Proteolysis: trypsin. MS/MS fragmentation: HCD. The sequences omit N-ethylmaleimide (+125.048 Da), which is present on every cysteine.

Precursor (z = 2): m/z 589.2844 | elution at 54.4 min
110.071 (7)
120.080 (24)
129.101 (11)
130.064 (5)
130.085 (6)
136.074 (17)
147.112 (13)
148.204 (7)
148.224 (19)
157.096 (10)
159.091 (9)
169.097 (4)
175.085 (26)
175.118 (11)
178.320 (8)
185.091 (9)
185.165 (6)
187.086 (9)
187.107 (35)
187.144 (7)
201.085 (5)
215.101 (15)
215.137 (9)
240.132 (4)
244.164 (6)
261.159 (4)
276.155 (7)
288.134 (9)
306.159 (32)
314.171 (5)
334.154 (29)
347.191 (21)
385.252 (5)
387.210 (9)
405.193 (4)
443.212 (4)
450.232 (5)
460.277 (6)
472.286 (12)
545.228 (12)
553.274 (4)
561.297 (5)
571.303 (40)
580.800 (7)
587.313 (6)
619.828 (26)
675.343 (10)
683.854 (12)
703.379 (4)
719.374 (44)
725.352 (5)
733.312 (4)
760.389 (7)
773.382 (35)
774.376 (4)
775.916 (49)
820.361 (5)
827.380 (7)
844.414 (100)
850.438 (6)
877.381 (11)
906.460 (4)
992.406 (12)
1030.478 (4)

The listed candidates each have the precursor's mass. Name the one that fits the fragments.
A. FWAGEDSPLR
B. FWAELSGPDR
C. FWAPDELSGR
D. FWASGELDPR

Pick A, FWAGEDSPLR. Matching b and y ions: 9 for A, 6 for B, 7 for C and 6 for D.

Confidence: confident, 99%
Peak labels:
F immonium 120.080
W immonium 159.091
y1 175.118
a2 306.159
b2 334.154
y3 385.252
b3 405.193
y4 472.286
y5 587.313
y7 773.382
y8-NH3 827.380
y8 844.414
y9 1030.478